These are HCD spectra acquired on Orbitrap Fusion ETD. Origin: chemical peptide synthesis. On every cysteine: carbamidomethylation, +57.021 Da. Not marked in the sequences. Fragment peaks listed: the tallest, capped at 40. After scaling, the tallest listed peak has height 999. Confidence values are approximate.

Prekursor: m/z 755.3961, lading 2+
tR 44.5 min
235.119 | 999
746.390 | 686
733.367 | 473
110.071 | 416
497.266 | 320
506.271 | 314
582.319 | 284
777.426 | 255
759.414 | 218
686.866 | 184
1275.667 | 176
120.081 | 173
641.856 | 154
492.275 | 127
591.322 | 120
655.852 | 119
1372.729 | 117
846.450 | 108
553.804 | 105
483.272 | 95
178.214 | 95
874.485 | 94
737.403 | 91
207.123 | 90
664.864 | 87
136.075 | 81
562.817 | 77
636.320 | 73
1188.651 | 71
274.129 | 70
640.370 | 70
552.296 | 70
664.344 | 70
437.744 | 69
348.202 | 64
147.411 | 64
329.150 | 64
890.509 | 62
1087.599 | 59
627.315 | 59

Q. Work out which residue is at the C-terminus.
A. Tyrosine, written Y.

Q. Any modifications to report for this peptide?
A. Modifications to report: none.

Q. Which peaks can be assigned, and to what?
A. 329.15 -> y_2 +FY; 636.32 -> y_5 +HLG; 733.37 -> y_6 +P; 846.45 -> y_7 +L; 1087.60 -> y_9 +LQ; 1188.65 -> y_10 +T; 1275.67 -> y_11 +S; 1372.73 -> y_12 +P; 686.87 -> y_12(2+); 235.12 -> b_2 +HP; 664.34 -> b_6; 777.43 -> b_7 +L; 874.49 -> b_8 +P; 437.74 -> b_8(2+); 506.27 -> b_9(2+) +H; 562.82 -> b_10(2+) +L; 591.32 -> b_11(2+) +G; 664.86 -> b_12(2+) +F; 759.41 -> b_7-H2O; 497.27 -> b_9-H2O(2+); 553.80 -> b_10-H2O(2+); 582.32 -> b_11-H2O(2+); 655.85 -> b_12-H2O(2+); 207.12 -> a_2; 746.39 -> p-H2O(2+); 348.20 -> internal LPH; 552.30 -> internal PHLGF; 640.37 -> internal PSTLQL; 110.07 -> Imm-H; 120.08 -> Imm-F; 136.08 -> Imm-Y

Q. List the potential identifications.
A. HPSTLQLPHLGFY (almost certain, 99%)

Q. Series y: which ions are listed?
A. y2, y5, y6, y7, y9, y10, y11 and y12.